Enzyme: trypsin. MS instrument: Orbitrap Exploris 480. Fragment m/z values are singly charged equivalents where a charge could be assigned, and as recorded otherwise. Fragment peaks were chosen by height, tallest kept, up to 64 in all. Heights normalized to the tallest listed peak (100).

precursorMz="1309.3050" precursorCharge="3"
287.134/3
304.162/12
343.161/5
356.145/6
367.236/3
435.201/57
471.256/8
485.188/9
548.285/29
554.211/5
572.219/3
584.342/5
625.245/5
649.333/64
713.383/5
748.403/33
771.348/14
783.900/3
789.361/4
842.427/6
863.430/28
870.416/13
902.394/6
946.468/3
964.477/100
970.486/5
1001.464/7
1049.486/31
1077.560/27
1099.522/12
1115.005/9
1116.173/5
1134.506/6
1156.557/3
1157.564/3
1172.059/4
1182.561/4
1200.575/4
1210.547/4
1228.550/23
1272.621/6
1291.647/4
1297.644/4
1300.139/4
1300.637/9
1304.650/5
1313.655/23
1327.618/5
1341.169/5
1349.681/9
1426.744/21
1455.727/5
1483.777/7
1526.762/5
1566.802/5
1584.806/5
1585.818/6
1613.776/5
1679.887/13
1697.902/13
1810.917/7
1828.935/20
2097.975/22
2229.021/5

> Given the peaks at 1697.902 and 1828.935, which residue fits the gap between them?
A difference of 131.033 is observed; it matches methionine (M), residue mass 131.040.

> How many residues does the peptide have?
Residues: 34.

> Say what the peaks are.
304.162  y2 +ER
435.201  y3 +M
548.285  y4 +I
649.333  y5 +T
748.403  y6 +V
863.430  y7 +D
964.477  y8 +T
1077.560  y9 +L
1228.550  y10 +C(+47.98)
1327.618  y11 +V
1455.727  y12 +K
1526.762  y13 +A
1613.776  y14 +S
2097.975  y18
1049.486  y18²⁺
2229.021  y19 +M
1115.005  y19²⁺
471.256  b4
584.342  b5 +I
713.383  b6 +E
842.427  b7 +E
970.486  b8 +Q
1099.522  b9 +E
1200.575  b10 +T
1313.655  b11 +L
1426.744  b12 +L
1483.777  b13 +G
1584.806  b14 +T
1697.902  b15 +I
1828.935  b16 +M
1300.139  b23²⁺
1349.681  b24²⁺ +V
287.134  y2-NH3
946.468  y8-H2O
1210.547  y10-H2O
1182.561  b10-H2O
1566.802  b14-H2O
783.900  b14-H2O²⁺
1679.887  b15-H2O
1810.917  b16-H2O
1291.647  b23-NH3²⁺
1341.169  b24-NH3²⁺
343.161  int(NDI)
356.145  int(PEE)
485.188  int(PEEE)
572.219  int(PEEES)
1300.637  b23²⁺ isotope
1585.818  b14 isotope

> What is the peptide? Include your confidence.
LKNDIEEQETLLGTIMPEEESAKVC(+47.98)LTDVTIMER
Probability correct: 90%

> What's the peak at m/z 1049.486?
m/z 1049.486 is labelled y18²⁺, which refers to the last 18 residues (PEEESAKVCLTDVTIMER), charge 2+.